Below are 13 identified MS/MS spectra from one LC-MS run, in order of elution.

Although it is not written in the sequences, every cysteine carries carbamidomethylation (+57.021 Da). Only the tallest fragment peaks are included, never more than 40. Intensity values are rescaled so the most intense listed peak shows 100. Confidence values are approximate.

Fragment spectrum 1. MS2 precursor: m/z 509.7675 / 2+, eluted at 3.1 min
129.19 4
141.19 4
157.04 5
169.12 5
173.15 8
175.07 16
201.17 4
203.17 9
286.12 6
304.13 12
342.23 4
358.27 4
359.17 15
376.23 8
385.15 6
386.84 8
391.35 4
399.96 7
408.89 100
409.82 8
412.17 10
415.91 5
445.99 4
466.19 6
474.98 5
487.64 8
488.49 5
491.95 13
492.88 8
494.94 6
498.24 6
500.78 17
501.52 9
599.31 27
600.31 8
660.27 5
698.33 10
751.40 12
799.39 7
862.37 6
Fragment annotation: {"y3": 359.17, "y6^2": 358.27, "y7^2": 408.89, "y8^2": 466.19, "b2": 203.17, "b3": 304.13, "b6": 660.27, "y1-18": 157.04, "y3-17": 342.23, "y4-17": 498.24, "y5-17": 599.31, "y6-17": 698.33, "y7-17": 799.39, "b3-18": 286.12, "b4-18": 385.15, "y1 or a2": 175.07, "parent-18^2": 500.78, "y5-17 M+1": 600.31}
Best hit: SDTVTRPSR
Match probability: 99%
Molecular formula: C40H71N15O16
Monoisotopic mass: 1017.5203 Da
Measured neutral mass: 1017.520 Da
Stretches of unproven order: V4-R6, P7-R9

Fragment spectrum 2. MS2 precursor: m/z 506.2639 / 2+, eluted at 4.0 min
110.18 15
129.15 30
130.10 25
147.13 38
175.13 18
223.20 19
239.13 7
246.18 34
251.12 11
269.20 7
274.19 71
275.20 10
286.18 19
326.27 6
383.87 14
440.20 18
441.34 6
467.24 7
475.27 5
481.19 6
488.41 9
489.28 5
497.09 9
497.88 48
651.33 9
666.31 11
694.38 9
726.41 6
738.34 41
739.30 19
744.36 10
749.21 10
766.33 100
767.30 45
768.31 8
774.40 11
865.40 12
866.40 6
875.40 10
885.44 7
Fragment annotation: {"y1": 147.13, "y2": 246.18, "y4": 475.27, "y7": 726.41, "b2": 286.18, "b4": 440.20, "b6": 651.33, "b6^2": 326.27, "b7": 766.33, "b7^2": 383.87, "b8": 865.40, "b2-17": 269.20, "a1": 129.15, "parent-18^2": 497.09, "b4 M+1": 441.34, "b7 M+1": 767.30, "b8 M+1": 866.40}
Best hit: REPGPNDVK
Match probability: 99%
Molecular formula: C42H70N14O15
Monoisotopic mass: 1010.5145 Da
Measured neutral mass: 1010.513 Da
Stretches of unproven order: R1-E2, P3-G4

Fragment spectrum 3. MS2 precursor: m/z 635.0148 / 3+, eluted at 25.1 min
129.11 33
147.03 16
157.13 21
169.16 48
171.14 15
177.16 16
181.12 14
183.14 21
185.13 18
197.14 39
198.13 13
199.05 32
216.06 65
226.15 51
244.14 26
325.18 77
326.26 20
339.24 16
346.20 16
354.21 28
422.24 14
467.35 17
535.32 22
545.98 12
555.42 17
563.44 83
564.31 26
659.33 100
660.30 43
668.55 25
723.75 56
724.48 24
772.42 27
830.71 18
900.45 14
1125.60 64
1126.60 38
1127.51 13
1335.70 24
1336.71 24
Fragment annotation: {"y1": 147.03, "y3": 346.20, "y6": 659.33, "y7": 772.42, "y8": 900.45, "y10": 1125.60, "y10^2": 563.44, "y12": 1335.70, "y12^2": 668.55, "y15^2": 830.71, "b2": 244.14, "b3^2": 171.14, "y1-18": 129.11, "b2-18": 226.15, "b4-18": 422.24, "a2": 216.06, "y6 M+1": 660.30, "y10 M+1": 1126.60, "y12 M+1": 1336.71}
Best hit: NEPVQPIPQKLPTDAQK
Match probability: 99%
Molecular formula: C84H139N23O27
Monoisotopic mass: 1902.0211 Da
Measured neutral mass: 1902.023 Da
Stretches of unproven order: N1-E2, V4-Q5, P6-I7, P8-Q9, P12-D14, A15-Q16

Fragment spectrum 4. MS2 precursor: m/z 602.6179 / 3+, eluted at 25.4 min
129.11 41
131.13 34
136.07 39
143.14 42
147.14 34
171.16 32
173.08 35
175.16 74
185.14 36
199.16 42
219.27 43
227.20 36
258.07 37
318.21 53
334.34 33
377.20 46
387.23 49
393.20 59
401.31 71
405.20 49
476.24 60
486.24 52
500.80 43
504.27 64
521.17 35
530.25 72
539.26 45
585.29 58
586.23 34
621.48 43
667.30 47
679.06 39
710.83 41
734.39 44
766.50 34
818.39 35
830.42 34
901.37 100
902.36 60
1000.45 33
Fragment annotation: {"y1": 175.16, "y3": 393.20, "y4": 530.25, "y5": 667.30, "y7": 901.37, "y8": 1000.45, "y8^2": 500.80, "y12^2": 710.83, "b3": 258.07, "y8^3 or y5^2": 334.34, "y7 M+1": 902.36}
Best hit: SGLQDGM[Oxidation]TVSFHHAFR
Match probability: 99%
Molecular formula: C78H116N24O24S
Monoisotopic mass: 1804.8315 Da
Measured neutral mass: 1804.832 Da
Stretches of unproven order: S1-L3, D5-T8, S10-F11, A14-F15

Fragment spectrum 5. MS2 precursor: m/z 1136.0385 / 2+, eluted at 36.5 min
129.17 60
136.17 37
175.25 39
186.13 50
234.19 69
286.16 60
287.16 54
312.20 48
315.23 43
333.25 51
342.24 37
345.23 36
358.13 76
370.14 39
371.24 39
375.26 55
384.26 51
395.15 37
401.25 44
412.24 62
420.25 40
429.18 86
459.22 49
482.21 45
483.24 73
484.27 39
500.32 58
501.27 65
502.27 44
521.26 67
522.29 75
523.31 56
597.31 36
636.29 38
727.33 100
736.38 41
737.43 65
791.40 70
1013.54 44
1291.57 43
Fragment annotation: {"y2": 234.19, "y3": 333.25, "y7": 791.40, "b2": 186.13, "b4": 358.13, "b5": 429.18, "y1-18": 129.17, "a5": 401.25, "immonium Y": 136.17}
Best hit: NAGDAIM[Oxidation]QVYDGTKPM[Oxidation]DVVSK
Match probability: 90%
Molecular formula: C95H155N25O35S2
Monoisotopic mass: 2270.0559 Da
Measured neutral mass: 2270.062 Da
Stretches of unproven order: N1-A2, G3-D4, I6-K14, P15-V18, S20-K21

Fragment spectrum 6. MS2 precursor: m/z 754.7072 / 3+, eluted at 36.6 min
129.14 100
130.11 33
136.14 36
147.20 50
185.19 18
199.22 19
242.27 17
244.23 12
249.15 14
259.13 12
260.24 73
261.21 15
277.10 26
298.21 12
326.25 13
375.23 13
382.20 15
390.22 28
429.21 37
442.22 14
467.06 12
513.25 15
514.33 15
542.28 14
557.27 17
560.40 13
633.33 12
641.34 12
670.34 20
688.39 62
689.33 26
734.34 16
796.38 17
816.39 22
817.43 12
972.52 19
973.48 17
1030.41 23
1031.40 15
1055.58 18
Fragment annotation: {"y1": 147.20, "y2": 260.24, "y3": 375.23, "y6": 688.39, "y7": 816.39, "y9": 972.52, "y10^2": 560.40, "y13^2": 734.34, "b2": 277.10, "b3": 390.22, "b5": 633.33, "b6": 796.38, "b8": 1030.41, "y1-18": 129.14, "y2-18": 242.27, "y6-18": 670.34, "b2-18": 259.13, "a2": 249.15, "immonium Y": 136.14, "y6 M+1": 689.33, "y7 M+1": 817.43, "b8 M+1": 1031.40}
Best hit: M[Oxidation]ELKDYYAIM[Oxidation]GVKPTDDLK
Match probability: 99%
Molecular formula: C100H160N22O33S2
Monoisotopic mass: 2261.0960 Da
Measured neutral mass: 2261.100 Da
Stretches of unproven order: M1-E2, K4-D5, Y7-A8, G11-V12, P14-D16

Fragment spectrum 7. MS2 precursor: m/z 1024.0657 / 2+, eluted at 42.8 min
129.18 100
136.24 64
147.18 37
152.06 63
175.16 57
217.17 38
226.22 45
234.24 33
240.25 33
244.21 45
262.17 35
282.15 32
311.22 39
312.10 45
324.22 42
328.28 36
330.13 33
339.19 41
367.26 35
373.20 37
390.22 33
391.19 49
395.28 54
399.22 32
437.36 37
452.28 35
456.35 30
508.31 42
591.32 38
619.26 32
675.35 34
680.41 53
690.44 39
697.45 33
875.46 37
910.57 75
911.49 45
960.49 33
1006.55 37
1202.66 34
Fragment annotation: {"y1": 147.18, "y2": 234.24, "y6": 675.35, "y8": 875.46, "y11": 1202.66, "b2": 262.17, "b3": 390.22, "b5": 619.26, "b8": 960.49, "y1-18": 129.18, "b3-17": 373.20}
Best hit: M[Oxidation]NKTQLIDVIAEKAELSK
Match probability: 90%
Molecular formula: C88H155N23O30S
Monoisotopic mass: 2046.1031 Da
Measured neutral mass: 2046.117 Da
Stretches of unproven order: M1-N2, T4-Q5, V9-I10, A11-E12, K13-L16

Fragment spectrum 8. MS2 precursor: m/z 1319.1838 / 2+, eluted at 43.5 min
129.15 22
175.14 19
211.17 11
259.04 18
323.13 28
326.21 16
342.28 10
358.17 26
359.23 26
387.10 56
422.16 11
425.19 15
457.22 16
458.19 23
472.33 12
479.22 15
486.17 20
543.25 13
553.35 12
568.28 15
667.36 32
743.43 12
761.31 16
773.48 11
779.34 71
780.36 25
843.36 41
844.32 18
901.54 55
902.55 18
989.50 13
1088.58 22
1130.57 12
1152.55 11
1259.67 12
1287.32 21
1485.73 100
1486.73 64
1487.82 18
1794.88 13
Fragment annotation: {"y1": 175.14, "y3": 359.23, "y4": 472.33, "y7": 773.48, "y8": 901.54, "y10": 1130.57, "y11": 1259.67, "y13": 1485.73, "y13^2": 743.43, "y16": 1794.88, "b2": 259.04, "b3": 387.10, "b4": 486.17, "b5": 543.25, "b8": 843.36, "b11": 1152.55, "y3-17": 342.28, "y5-18": 553.35, "a4": 458.19, "b8 M+1": 844.32, "y8 M+1": 902.55, "y13 M+1": 1486.73}
Best hit: [Gln->pyro-Glu]-QM[Oxidation]QVGGKDPLVPEENDKTTVIALR
Match probability: 99%
Molecular formula: C113H189N31O39S
Monoisotopic mass: 2636.3480 Da
Measured neutral mass: 2636.353 Da
Stretches of unproven order: Q1-M2, G6-D8, P9-V11, P12-E13, N15-D16, T18-V20, A22-L23

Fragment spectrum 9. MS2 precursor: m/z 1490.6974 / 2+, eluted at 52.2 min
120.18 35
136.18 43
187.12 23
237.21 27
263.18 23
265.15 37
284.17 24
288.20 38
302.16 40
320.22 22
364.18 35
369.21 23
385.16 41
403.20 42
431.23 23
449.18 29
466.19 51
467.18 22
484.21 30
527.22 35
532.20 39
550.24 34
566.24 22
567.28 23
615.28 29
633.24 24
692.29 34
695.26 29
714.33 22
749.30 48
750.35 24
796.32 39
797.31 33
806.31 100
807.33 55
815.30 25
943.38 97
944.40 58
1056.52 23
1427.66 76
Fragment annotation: {"y4": 466.19, "y6": 692.29, "y7": 749.30, "y8": 806.31, "y9": 943.38, "y10": 1056.52, "b2": 265.15, "b4": 527.22, "y4-17": 449.18, "b5-18": 566.24, "b6-18": 695.26, "b7-18": 796.32, "a2": 237.21, "immonium F": 120.18, "y4 M+1": 467.18, "y7 M+1": 750.35, "y8 M+1": 807.33, "y9 M+1": 944.40}
Best hit: YTFDGETVTLSPSQGVNQLHGGPEGFDK
Match probability: 90%
Molecular formula: C131H194N34O46
Monoisotopic mass: 2979.3886 Da
Measured neutral mass: 2979.380 Da
Stretches of unproven order: Y1-T2, F3-D4, G5-Q18, P23-E24, G25-K28

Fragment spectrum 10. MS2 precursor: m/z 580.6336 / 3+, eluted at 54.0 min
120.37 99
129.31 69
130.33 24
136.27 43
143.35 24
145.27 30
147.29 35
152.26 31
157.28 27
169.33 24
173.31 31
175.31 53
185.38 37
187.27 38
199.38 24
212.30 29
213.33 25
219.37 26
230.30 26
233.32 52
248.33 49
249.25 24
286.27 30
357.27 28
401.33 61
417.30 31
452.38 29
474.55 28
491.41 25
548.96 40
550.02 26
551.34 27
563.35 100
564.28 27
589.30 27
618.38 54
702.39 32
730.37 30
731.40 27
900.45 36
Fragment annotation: {"y1": 147.29, "y4": 551.34, "b3": 230.30, "y3^2 or b3-18": 212.30, "immonium F": 120.37}
Best hit: ATGLDALFDATIKEM[Oxidation]K
Match probability: 90%
Molecular formula: C76H126N18O26S
Monoisotopic mass: 1738.8811 Da
Measured neutral mass: 1738.879 Da
Stretches of unproven order: A1-G3, L4-I12, K13-M15

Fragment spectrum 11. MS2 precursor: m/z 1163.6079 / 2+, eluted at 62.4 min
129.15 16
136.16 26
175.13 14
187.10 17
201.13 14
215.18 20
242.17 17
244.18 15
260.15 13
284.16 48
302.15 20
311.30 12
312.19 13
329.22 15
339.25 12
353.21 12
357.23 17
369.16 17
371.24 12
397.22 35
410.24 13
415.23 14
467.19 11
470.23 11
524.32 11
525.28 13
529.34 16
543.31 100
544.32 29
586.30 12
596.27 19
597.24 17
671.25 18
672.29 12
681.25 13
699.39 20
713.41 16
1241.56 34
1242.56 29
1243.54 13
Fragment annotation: {"y2": 260.15, "y7": 713.41, "y13": 1241.56, "b2": 215.18, "b3": 302.15, "b4": 415.23, "y1-18": 129.15, "y2-18": 242.17, "y3-18": 371.24, "b3-18": 284.16, "b4-18": 397.22, "a2": 187.10, "b5-18 or y5-18": 525.28, "y5 or b5": 543.31, "y13 M+1": 1242.56}
Best hit: DVSLQGSTLALPGSSAEGLPGEIK
Match probability: 90%
Molecular formula: C100H168N26O37
Monoisotopic mass: 2325.2064 Da
Measured neutral mass: 2325.201 Da
Stretches of unproven order: D1-V2, Q5-L11, P12-E17, G18-E22, I23-K24

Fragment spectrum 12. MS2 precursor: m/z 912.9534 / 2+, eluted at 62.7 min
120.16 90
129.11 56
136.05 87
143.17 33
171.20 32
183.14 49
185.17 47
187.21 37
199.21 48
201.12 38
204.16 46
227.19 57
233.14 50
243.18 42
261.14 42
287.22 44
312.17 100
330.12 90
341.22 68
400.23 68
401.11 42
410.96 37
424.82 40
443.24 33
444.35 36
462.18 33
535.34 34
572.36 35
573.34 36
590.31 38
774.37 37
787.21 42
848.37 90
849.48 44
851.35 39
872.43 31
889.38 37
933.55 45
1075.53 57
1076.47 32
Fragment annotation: {"y4": 462.18, "y7": 851.35, "b2": 201.12, "b3": 330.12, "b4": 443.24, "y1-18": 129.11, "b2-18": 183.14, "b3-18": 312.17, "y5 or b5": 590.31, "immonium F": 120.16}
Best hit: LSELFASLLNM[Oxidation]QGEEK
Match probability: 90%
Molecular formula: C79H129N19O28S
Monoisotopic mass: 1823.8975 Da
Measured neutral mass: 1823.892 Da
Stretches of unproven order: L1-S2, F5-L9, N10-Q12, G13-K16

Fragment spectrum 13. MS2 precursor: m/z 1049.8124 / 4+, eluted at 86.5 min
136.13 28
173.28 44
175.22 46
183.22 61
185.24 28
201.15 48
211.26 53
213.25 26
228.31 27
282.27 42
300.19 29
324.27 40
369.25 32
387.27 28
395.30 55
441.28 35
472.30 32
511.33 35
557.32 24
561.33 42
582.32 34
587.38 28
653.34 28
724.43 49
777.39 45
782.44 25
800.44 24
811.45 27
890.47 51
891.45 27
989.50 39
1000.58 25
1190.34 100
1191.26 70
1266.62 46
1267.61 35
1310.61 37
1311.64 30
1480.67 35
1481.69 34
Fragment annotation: {"y1": 175.22, "y4": 561.33, "y6": 777.39, "y7": 890.47, "y8": 989.50, "y10": 1266.62, "y12": 1480.67, "y22^2": 1190.34, "b2": 201.15, "b4": 387.27, "b6": 587.38, "b13": 1310.61, "a2": 173.28, "a5": 472.30, "immonium Y": 136.13, "y7 M+1": 891.45, "y10 M+1": 1267.61, "b13 M+1": 1311.64, "y12 M+1": 1481.69}
Best hit: SLEGLSPTNKPSVPILAIPTTAGTAAEVTINYVITDEEKR
Match probability: 90%
Molecular formula: C185H307N47O63
Monoisotopic mass: 4195.2264 Da
Measured neutral mass: 4195.220 Da
Stretches of unproven order: S1-L2, E3-G4, L5-S6, P7-V13, P14-I18, P19-V28, T29-I30, N31-Y32, T35-D36, E37-K39

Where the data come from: Sample species: Escherichia coli. Clinical Escherichia coli and Klebsiella pneumoniae isolates were profiled by whole genome sequencing, broth microdilution susceptibility testing and shotgun proteomics to see which antimicrobial resistance proteins can be detected by LC-MS/MS and explain resistance to beta-lactams, aminoglycosides and fluoroquinolones. Protein abundances, including porins, were compared between resistant and susceptible isolates. The sample: material: cell pellet; medium: Mueller-Hinton II broth; time: overnight culture. The digesting enzyme was trypsin. Fragmentation was carried out by HCD, with Orbitrap Fusion Lumos as the instrument. Fragment masses are of low resolution, good to about 0.5 m/z.